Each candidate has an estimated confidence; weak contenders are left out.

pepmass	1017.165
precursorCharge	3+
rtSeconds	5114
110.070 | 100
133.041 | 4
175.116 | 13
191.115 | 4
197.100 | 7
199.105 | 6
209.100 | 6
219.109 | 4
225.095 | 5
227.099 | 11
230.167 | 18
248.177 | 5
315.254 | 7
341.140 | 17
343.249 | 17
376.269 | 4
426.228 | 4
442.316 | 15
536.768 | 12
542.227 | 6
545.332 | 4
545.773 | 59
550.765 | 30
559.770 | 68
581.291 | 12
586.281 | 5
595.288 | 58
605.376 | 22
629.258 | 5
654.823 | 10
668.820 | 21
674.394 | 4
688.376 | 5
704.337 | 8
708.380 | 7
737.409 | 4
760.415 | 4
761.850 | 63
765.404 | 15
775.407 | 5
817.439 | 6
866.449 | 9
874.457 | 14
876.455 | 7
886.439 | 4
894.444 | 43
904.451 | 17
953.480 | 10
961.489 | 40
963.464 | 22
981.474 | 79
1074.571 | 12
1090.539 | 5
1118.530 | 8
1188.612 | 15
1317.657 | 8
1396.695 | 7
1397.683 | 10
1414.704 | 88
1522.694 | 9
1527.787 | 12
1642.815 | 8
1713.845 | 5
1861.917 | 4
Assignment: (tmt)-IVYC(cam)ESHAFADIPENISGGSQGLSLR
Conf.: secure, 99%
Modified residues: a TMT 6/10/11-plex tag on the N-terminus and carbamidomethylation on C4; Molecular formula: C130[13C]4H210N35[15N]O43S; Calculated monoisotopic mass: 3048.5178 Da; Explained intensity: 85%; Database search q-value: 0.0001; Protein match: Leucine-rich repeat transmembrane neuronal protein 4 (Lrrtm4, Q80XG9); Protein positions: 44-69; Protein's organism: Mus musculus
Fragment ions: {"imm(H)": 110.070, "y14": 1414.704, "b6": 981.474, "b7^2+": 559.770, "b11^2+": 761.850, "b8^2+": 595.288, "b5": 894.444, "y10": 961.489, "b7-18^2+": 550.765, "b6-18": 963.464, "b3": 605.376, "b9^2+": 668.820, "tag ion": 230.167, "b1": 343.249, "internal PEN": 341.140, "y12": 1188.612, "b2": 442.316, "b4": 765.404, "y9": 874.457, "y1": 175.116, "y11": 1074.571, "y15": 1527.787, "internal PE": 227.099, "a6": 953.480, "y14-17": 1397.683, "b11": 1522.694, "a5": 866.449, "b7": 1118.530, "b10^2+": 704.337, "y16": 1642.815, "y13": 1317.657, "internal SH-28": 197.100, "y14-18": 1396.695, "a1": 315.254, "y8": 817.439, "internal PE-28": 199.105, "internal HA": 209.100, "y17": 1713.845, "internal SH": 225.095, "b8-18^2+": 586.281, "a7": 1090.539, "y5": 545.332, "a4": 737.409, "y7": 760.415, "imm(C(cam))": 133.041, "internal AF-28": 191.115, "internal AF": 219.109}

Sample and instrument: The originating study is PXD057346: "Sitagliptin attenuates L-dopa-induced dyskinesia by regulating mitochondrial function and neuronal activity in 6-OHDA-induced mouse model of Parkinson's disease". Derived from Mus musculus. The sample: run type: fraction series; material: striatum; mixed conditions: vehicle + L-dopa and sitagliptin + L-dopa; fraction: fraction 01. Proteolysis was carried out with trypsin. Instrument used: Orbitrap Exploris 240. Fragmentation used: HCD.